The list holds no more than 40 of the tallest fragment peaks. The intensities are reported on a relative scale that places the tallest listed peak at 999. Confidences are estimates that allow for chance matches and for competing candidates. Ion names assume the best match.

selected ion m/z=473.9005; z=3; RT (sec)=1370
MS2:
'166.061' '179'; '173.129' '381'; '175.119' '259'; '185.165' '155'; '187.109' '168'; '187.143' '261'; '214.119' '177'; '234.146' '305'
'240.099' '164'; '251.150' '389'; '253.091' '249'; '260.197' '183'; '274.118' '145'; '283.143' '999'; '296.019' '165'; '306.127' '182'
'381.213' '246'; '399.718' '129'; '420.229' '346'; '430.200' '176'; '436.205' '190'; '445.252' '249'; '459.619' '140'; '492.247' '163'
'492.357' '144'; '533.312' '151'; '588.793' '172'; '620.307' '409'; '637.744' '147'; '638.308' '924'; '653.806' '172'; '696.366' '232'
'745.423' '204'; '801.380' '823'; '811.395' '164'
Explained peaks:
mz,ion
251.150,b2+
420.229,y3+
696.366,y5+
436.205,y10+++
260.197,y2+
653.806,y10++
811.395,y6+
533.312,y4+
Putative IDs:
1. LHDDKDYIC[Carbamidomethyl]LK	99%
Modifications: carbamidomethylation on C9
Formula: C62H98N16O20S
Theoretical neutral mass: 1418.6864 Da
Mass error: -4.7 ppm
Cleavages seen: 7 of 10

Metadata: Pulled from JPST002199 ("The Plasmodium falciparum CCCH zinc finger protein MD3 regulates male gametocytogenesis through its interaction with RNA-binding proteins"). Conditions of this sample: organism: Plasmodium falciparum. Proteolytic enzyme: trypsin. Fragmentation by HCD.